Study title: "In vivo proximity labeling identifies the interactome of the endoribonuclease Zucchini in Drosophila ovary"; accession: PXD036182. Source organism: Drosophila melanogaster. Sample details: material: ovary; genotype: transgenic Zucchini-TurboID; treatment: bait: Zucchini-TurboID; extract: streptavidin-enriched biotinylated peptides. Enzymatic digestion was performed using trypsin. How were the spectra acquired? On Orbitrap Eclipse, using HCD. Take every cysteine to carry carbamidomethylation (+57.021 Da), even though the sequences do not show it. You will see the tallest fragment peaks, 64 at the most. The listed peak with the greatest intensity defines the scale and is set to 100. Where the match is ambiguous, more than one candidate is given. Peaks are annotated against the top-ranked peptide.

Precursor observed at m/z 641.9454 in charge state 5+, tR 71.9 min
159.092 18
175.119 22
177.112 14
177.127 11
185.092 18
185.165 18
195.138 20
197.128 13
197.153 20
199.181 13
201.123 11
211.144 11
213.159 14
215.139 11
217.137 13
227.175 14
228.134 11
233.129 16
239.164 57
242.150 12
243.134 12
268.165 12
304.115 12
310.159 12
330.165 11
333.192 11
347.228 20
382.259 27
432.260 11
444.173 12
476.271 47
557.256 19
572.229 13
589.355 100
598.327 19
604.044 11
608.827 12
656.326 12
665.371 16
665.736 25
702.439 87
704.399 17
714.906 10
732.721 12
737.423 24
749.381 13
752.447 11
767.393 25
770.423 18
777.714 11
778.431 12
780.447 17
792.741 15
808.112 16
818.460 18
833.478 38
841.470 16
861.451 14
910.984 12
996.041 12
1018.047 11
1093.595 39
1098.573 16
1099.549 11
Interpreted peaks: 330.165 (internal-LES); 347.228 (y3); 444.173 (internal-PSSDG); 476.271 (y4); 557.256 (internal-PSSDGI); 572.229 (b7); 589.355 (y5); 702.439 (y6); 732.721 (y17³⁺); 770.423 (y18³⁺); 808.112 (y19³⁺); 833.478 (y7); 1093.595 (y9); 1098.573 (y17²⁺)
Proposed peptides:
1. AGPSSDGIVLIYHEERKFIPYMILESLK | good, 90%
Modifications: none
Precursor mass error: +0.4 ppm
Backbone bonds with an ion: 10 of 27
Source protein: Maternal protein exuperantia (exu, P28750)
Neutral mass: 3204.691 Da